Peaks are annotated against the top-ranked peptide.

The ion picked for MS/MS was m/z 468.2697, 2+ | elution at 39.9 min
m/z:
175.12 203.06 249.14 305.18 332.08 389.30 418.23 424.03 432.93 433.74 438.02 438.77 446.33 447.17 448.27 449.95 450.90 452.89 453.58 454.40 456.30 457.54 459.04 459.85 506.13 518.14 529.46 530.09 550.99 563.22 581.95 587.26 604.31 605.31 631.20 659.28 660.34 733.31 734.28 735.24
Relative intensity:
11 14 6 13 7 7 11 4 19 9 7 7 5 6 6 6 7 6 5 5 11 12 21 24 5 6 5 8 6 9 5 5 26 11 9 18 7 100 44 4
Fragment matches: 305.18 y3 +SAK | 418.23 y4 +L | 518.14 b4 | 631.20 b5 +L | 459.04 precursor-H2O++
Potential peptides:
1. YRTPLSAK, 85%
Calculated monoisotopic mass: 934.5236 Da
Precursor error: +1.3 ppm
Intensity explained: 12%
Neutral mass: 934.525 Da
Stretches of unproven order: Y1-P4, S6-K8

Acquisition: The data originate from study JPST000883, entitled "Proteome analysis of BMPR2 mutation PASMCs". Origin (species): Mus musculus. Sample details: material: pulmonary artery smooth muscle cells; genotype: BMPR2 mutant, PERK conditional knockout; treatment: hypoxia. Digestion of the proteins employed trypsin. Spectra from Orbitrap Fusion ETD. Expect fragment mass errors of up to 0.5 m/z.